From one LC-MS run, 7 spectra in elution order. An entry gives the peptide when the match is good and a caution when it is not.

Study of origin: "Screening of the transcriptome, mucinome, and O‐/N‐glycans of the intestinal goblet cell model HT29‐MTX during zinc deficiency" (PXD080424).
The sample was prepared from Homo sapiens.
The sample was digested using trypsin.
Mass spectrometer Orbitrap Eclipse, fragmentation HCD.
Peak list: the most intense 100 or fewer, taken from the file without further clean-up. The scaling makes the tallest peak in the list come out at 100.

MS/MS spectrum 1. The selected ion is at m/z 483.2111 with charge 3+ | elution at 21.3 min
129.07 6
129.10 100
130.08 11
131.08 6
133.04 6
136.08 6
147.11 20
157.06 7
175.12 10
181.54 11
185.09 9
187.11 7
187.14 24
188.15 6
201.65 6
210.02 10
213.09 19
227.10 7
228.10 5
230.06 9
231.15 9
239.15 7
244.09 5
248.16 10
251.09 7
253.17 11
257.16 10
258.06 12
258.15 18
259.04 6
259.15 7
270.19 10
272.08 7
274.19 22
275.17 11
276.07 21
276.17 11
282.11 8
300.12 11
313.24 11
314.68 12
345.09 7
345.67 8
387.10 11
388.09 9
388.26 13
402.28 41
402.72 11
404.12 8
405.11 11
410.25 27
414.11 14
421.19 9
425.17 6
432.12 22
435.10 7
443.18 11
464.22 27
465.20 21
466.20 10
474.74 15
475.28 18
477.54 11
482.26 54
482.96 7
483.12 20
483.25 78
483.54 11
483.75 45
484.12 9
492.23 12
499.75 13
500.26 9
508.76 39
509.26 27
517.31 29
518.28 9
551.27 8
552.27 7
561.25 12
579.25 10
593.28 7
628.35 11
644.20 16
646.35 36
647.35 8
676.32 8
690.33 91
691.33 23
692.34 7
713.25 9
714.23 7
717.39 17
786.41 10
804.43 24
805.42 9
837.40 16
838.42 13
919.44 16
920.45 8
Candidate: C[+57.0215]D[-18.0106]SSPDSAEDVRK - tentative, 60% / C[+57.0215]DSS[-18.0106]PDSAEDVRK - doubtful, 15% / C[+57.0215]DS[-18.0106]SPDSAEDVRK - doubtful, 10% / other - doubtful, 15%
What each peak is for the leading candidate: 147.11 [y1]; 402.28 [y3]; 201.65 [y3^2+]; 517.31 [y4]; 646.35 [y5]; 717.39 [y6]; 804.43 [y7]; 402.72 [y7^2+]; 919.44 [y8]; 508.76 [y9^2+]; 258.06 [b2]; 345.09 [b3]; 432.12 [b4]; 644.20 [b6]; 129.10 [y1-H2O]; 130.08 [y1-NH3]; 628.35 [y5-H2O]; 314.68 [y5-H2O^2+]; 786.41 [y7-H2O]; 499.75 [y9-H2O^2+]; 414.11 [b4-H2O]; 133.04 [a1]; 230.06 [a2]; 477.54 [precursor-NH3^3+]; 282.11 [internal SPD-H2O]; 300.12 [internal SPD]; 509.26 [y9^2+ 13C]; 647.35 [y5 13C]

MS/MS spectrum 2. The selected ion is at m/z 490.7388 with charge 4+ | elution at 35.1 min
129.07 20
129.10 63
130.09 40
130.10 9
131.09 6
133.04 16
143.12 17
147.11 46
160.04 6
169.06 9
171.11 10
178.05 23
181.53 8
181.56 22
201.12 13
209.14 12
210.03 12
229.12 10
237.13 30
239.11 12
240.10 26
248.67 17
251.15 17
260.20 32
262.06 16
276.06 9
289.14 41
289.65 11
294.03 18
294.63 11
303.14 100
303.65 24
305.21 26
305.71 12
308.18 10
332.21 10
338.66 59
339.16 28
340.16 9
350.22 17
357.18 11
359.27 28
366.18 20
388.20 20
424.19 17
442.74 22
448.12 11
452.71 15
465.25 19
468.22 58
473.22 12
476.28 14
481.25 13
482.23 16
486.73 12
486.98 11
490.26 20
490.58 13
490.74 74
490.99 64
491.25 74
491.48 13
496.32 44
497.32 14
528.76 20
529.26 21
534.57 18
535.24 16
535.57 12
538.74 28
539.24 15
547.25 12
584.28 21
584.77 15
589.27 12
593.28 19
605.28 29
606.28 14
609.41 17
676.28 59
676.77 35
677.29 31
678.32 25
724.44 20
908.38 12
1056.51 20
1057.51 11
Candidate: QQT[-18.0106]QHAVEGDC[+57.0215]DIHVLK - leaning, 80% / QQTQHAVE[-18.0106]GDC[+57.0215]DIHVLK - doubtful, 5% / other - doubtful, 15%
What each peak is for the leading candidate: 147.11 [y1]; 260.20 [y2]; 359.27 [y3]; 496.32 [y4]; 248.67 [y4^2+]; 609.41 [y5]; 305.21 [y5^2+]; 724.44 [y6]; 442.74 [y7^2+]; 1056.51 [y9]; 528.76 [y9^2+]; 593.28 [y10^2+]; 340.16 [b3]; 468.22 [b4]; 605.28 [b5]; 303.14 [b5^2+]; 338.66 [b6^2+]; 388.20 [b7^2+]; 452.71 [b8^2+]; 538.74 [b10^2+]; 676.28 [b12^2+]; 534.57 [b14^3+]; 129.10 [y1-H2O]; 130.09 [y1-NH3]; 584.28 [y10-H2O^2+]; 584.77 [y10-NH3^2+]; 239.11 [b2-H2O]; 240.10 [b2-NH3]; 294.63 [b5-NH3^2+]; 490.74 [precursor^4+]; 143.12 [internal AV-CO]; 171.11 [internal AV]; 201.12 [internal VE-CO]; 209.14 [internal HV-CO]; 229.12 [internal VE]; 237.13 [internal HV]; 251.15 [internal IH]; 350.22 [internal IHV]; 366.18 [internal DIH]; 130.10 [y1-H2O 13C]; 303.65 [b5^2+ 13C]; 305.71 [y5^2+ 13C]; 339.16 [b6^2+ 13C]; 490.99 [precursor^4+ 13C]; 491.25 [precursor^4+ 13C2]; 497.32 [y4 13C]; 529.26 [y9^2+ 13C]; 539.24 [b10^2+ 13C]; 1057.51 [y9 13C]

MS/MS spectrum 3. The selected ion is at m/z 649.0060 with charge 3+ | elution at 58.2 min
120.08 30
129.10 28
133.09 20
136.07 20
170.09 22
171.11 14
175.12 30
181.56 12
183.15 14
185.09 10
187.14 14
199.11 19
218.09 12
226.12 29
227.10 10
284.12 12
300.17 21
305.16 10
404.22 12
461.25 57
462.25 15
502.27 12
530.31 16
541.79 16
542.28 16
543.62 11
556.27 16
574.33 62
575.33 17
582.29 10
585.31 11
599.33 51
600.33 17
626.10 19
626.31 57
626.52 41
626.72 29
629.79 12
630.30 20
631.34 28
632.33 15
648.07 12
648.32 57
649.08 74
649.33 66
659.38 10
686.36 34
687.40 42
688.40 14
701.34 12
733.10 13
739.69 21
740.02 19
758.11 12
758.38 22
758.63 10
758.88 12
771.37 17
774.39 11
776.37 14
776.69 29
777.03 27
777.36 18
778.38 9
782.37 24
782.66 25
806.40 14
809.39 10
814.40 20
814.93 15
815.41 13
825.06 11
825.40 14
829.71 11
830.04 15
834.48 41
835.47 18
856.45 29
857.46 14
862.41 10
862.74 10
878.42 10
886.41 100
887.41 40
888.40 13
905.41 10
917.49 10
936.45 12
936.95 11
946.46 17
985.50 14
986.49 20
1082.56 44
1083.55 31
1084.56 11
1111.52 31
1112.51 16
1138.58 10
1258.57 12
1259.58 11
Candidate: RPTEICADPQFIIGGATR - confident, 99%
Chemical formula: C84H137N25O26S; Precursor mass error: +3.8 ppm; Backbone bonds with an ion: 8 of 17; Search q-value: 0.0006; Order not fixed by the main ion series: R1-A7, P9-Q10, G15-T17
What each peak is: 175.12 [y1]; 404.22 [y4]; 461.25 [y5]; 574.33 [y6]; 687.40 [y7]; 834.48 [y8]; 530.31 [y10^2+]; 771.37 [b7]; 886.41 [b8]; 1111.52 [b10]; 556.27 [b10^2+]; 1258.57 [b11]; 629.79 [b11^2+]; 284.12 [internal ADP]; 120.08 [F immonium]; 688.40 [y7 13C]; 887.41 [b8 13C]

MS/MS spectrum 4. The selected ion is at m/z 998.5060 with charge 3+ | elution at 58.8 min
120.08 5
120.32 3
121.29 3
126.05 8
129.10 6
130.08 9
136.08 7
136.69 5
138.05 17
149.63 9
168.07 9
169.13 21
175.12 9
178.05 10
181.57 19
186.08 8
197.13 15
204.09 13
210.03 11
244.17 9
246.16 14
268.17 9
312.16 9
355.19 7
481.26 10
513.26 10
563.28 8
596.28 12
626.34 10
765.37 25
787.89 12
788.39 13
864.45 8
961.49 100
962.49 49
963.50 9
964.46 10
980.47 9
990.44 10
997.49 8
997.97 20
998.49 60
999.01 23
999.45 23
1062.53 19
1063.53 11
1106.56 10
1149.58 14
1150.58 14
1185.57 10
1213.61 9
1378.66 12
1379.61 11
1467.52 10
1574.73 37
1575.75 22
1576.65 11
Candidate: TTPVASSAISTLSTTPVDNSTPVTTSTEAR with an M+1 precursor - fairly confident, 90%
Chemical formula: C124H210N34O51; Backbone bonds with an ion: 10 of 29; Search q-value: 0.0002; Order not fixed by the main ion series: T1-T15, P16-V17, D18-N19, S26-E28
What each peak is: 175.12 [y1]; 246.16 [y2]; 563.28 [y5]; 765.37 [y7]; 864.45 [y8]; 961.49 [y9]; 481.26 [y9^2+]; 1062.53 [y10]; 1149.58 [y11]; 1378.66 [y13]; 787.89 [y15^2+]; 980.47 [y19-NH3^2+]; 268.17 [internal PVA]; 312.16 [internal PVD]; 788.39 [y15^2+ 13C]; 962.49 [y9 13C]; 1150.58 [y11 13C]

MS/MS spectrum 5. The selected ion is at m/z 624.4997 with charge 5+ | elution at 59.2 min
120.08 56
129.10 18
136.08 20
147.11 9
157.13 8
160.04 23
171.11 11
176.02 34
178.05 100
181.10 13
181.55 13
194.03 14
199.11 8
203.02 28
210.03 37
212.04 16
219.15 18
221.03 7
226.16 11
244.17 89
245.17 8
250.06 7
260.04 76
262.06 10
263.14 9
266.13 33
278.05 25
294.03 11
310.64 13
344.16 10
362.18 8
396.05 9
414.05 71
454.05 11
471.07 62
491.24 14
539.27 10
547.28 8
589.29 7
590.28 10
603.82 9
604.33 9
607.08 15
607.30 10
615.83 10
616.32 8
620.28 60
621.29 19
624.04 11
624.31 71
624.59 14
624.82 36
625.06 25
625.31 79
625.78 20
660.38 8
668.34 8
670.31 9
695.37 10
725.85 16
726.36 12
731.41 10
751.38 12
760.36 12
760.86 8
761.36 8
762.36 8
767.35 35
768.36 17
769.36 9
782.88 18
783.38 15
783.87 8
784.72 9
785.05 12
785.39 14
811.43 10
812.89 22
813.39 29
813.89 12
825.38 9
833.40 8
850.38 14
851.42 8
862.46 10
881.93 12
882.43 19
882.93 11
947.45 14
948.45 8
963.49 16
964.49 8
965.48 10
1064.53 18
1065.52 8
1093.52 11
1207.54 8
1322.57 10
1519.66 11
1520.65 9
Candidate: HQPQEFPTYVEPTNDEICEAFRKDPK - confident, 99%
Chemical formula: C138H204N36O45S; Precursor mass error: +3.8 ppm; Backbone bonds with an ion: 13 of 25; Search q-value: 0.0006; Order not fixed by the main ion series: H1-Q2, P3-Q4, P7-E11, C18-D24
What each peak is: 147.11 [y1]; 244.17 [y2]; 1093.52 [y9]; 547.28 [y9^2+]; 603.82 [y10^2+]; 668.34 [y11^2+]; 725.85 [y12^2+]; 782.88 [y13^2+]; 833.40 [y14^2+]; 881.93 [y15^2+]; 784.72 [y20^3+]; 266.13 [b2]; 491.24 [b4]; 620.28 [b5]; 310.64 [b5^2+]; 767.35 [b6]; 129.10 [y1-H2O]; 226.16 [y2-H2O]; 947.45 [b8-H2O]; 670.31 [b11-NH3^2+]; 590.28 [internal PTYVE]; 120.08 [F immonium]; 136.08 [Y immonium]; 621.29 [b5 13C]; 768.36 [b6 13C]; 769.36 [b6 13C2]; 783.38 [y13^2+ 13C]; 785.05 [y20^3+ 13C]; 785.39 [y20^3+ 13C2]; 882.43 [y15^2+ 13C]; 948.45 [b8-H2O 13C]

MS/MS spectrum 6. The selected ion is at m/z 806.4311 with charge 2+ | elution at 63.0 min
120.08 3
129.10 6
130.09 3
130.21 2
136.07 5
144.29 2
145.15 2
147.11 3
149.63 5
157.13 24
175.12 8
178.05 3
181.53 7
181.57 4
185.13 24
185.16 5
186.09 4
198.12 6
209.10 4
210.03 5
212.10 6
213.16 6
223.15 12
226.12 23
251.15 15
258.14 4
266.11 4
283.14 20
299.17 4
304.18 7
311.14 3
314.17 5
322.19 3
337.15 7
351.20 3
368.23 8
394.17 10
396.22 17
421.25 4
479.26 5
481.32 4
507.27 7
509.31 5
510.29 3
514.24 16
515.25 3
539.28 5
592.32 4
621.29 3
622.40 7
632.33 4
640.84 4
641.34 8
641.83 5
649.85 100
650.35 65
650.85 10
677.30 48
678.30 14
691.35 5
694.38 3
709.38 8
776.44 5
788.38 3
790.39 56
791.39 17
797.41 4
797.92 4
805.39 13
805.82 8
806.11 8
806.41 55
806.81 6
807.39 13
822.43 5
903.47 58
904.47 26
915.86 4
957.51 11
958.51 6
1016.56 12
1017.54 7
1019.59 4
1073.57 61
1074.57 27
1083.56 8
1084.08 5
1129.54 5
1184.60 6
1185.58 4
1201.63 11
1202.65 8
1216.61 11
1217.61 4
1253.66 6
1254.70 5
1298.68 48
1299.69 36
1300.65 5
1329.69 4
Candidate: ALEPQGLLLYN[-17.0265]GNAR - doubtful, 35% / ALEPQGLLLYNGN[-17.0265]AR - doubtful, 35% / other - doubtful, 30%
What each peak is for the leading candidate: 175.12 [y1]; 514.24 [y5]; 677.30 [y6]; 790.39 [y7]; 903.47 [y8]; 1016.56 [y9]; 1073.57 [y10]; 1201.63 [y11]; 1298.68 [y12]; 649.85 [y12^2+]; 185.13 [b2]; 314.17 [b3]; 539.28 [b5]; 709.38 [b7]; 1184.60 [y11-NH3]; 641.34 [y12-NH3^2+]; 157.13 [a2]; 797.41 [precursor-H2O^2+]; 797.92 [precursor-NH3^2+]; 186.09 [internal QG]; 198.12 [internal PQ-CO]; 226.12 [internal PQ]; 283.14 [internal PQG]; 299.17 [internal QGL]; 396.22 [internal PQGL]; 509.31 [internal PQGLL]; 136.07 [Y immonium]; 650.35 [y12^2+ 13C]; 650.85 [y12^2+ 13C2]; 678.30 [y6 13C]; 791.39 [y7 13C]; 904.47 [y8 13C]; 1074.57 [y10 13C]; 1299.69 [y12 13C]

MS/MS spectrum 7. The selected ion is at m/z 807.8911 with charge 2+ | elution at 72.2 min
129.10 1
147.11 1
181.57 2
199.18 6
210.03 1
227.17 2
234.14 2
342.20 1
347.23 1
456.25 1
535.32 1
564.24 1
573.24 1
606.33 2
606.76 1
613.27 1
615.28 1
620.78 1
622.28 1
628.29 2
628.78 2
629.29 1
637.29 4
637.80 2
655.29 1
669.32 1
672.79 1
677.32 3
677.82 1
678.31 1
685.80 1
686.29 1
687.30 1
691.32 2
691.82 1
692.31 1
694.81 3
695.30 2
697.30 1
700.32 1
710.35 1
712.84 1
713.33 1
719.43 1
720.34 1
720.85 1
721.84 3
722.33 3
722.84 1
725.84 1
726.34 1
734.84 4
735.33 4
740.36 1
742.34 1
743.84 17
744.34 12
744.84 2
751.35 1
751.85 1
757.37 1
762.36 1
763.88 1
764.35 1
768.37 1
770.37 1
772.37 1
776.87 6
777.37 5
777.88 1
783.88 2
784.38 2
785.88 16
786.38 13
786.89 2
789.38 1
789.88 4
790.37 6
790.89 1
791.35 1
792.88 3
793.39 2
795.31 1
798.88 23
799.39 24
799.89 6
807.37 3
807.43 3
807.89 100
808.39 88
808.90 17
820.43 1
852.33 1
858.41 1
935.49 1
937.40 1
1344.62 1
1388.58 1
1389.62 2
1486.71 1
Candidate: LLDNWDTLASTLSK, carrying a calcium ion in place of two protons (+37.947 Da) at an undetermined site - fairly confident, 90%
What each peak is: 147.11 [y1]; 234.14 [y2]; 347.23 [y3]; 535.32 [y5]; 719.43 [y7]; 637.29 [y11^2+]; 1388.58 [y12]; 694.81 [y12^2+]; 751.35 [y13^2+]; 227.17 [b2]; 342.20 [b3]; 456.25 [b4]; 795.31 [b6]; 129.10 [y1-H2O]; 628.29 [y11-H2O^2+]; 685.80 [y12-H2O^2+]; 686.29 [y12-NH3^2+]; 742.34 [y13-H2O^2+]; 199.18 [a2]; 798.88 [precursor-H2O^2+]; 807.89 [precursor^2+]; 637.80 [y11^2+ 13C]; 695.30 [y12^2+ 13C]; 751.85 [y13^2+ 13C]; 799.39 [precursor-H2O^2+ 13C]; 799.89 [precursor-H2O^2+ 13C2]; 808.39 [precursor^2+ 13C]; 808.90 [precursor^2+ 13C2]